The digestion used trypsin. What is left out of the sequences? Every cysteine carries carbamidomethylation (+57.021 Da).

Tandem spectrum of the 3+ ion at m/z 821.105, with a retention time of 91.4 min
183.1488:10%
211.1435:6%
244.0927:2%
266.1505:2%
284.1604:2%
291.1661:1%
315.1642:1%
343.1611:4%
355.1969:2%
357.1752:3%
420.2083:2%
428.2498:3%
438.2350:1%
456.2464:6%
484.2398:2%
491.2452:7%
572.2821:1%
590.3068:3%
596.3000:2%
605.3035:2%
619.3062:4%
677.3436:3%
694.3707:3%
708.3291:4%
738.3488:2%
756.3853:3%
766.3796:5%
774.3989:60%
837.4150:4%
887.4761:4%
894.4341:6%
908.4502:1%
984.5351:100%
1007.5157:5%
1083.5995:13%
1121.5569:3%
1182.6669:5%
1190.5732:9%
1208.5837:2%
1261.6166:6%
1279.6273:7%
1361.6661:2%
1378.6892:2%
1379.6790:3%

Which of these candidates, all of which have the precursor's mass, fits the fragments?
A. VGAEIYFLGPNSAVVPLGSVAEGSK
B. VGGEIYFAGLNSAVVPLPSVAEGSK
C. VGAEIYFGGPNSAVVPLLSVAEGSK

Result: B, VGGEIYFAGLNSAVVPLPSVAEGSK.

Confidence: 99%
Interpreted peaks: y10 at 984.5351 | y8 at 774.3989 | y11 at 1083.5995 | internal PL-CO at 183.1488 | b12-H2O at 1190.5732 | y5 at 491.2452 | b13 at 1279.6273 | internal PL at 211.1435 | b9 at 894.4341 | b5 at 456.2464 | b13-H2O at 1261.6166 | b10 at 1007.5157 | y12 at 1182.6669 | b7 at 766.3796 | b8 at 837.4150 | y9 at 887.4761 | b4 at 343.1611 | b6 at 619.3062 | y6 at 590.3068 | b11 at 1121.5569 | internal GGEI at 357.1752 | y7 at 677.3436 | a5 at 428.2498 | y8-H2O at 756.3853 | internal PSVAE at 484.2398 | internal PSVA at 355.1969 | y4 at 420.2083 | internal PSV at 284.1604 | b14-NH3 at 1361.6661 | b14 at 1378.6892 | internal PSV-H2O at 266.1505 | b12 at 1208.5837 | internal GGE at 244.0927 | y3 at 291.1661 | a4 at 315.1642 | b5-H2O at 438.2350